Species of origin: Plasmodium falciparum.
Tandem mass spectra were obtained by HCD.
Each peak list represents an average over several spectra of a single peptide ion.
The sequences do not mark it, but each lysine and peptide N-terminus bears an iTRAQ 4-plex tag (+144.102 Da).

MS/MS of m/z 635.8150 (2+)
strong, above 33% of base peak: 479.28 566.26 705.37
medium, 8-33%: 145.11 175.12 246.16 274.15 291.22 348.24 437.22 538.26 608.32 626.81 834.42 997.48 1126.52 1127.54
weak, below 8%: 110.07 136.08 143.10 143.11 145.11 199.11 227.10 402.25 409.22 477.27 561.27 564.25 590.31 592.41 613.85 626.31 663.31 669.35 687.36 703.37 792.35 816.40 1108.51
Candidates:
#1 EYEPEMGK (confident)
Calculated monoisotopic mass: 1269.6155 Da
Explained intensity: 82%
Order not fixed by the main ion series: none
Interpreted peaks: 705.37 = y5, 566.26 = b3, 479.28 = y3, 348.24 = y2, 274.15 = b1, 437.22 = b2, 291.22 = y1, 145.11 = cleaved tag, 997.48 = y7, 538.26 = a3, 246.16 = a1, 626.81 = p-H2O(2+), 608.32 = y4, 834.42 = y6, 816.40 = y6-H2O, 792.35 = b5, 227.10 = internal EP, 590.31 = y4-H2O, 136.08 = immonium Y, 687.36 = y5-H2O, 409.22 = a2, 199.11 = internal EP-CO, 663.31 = b4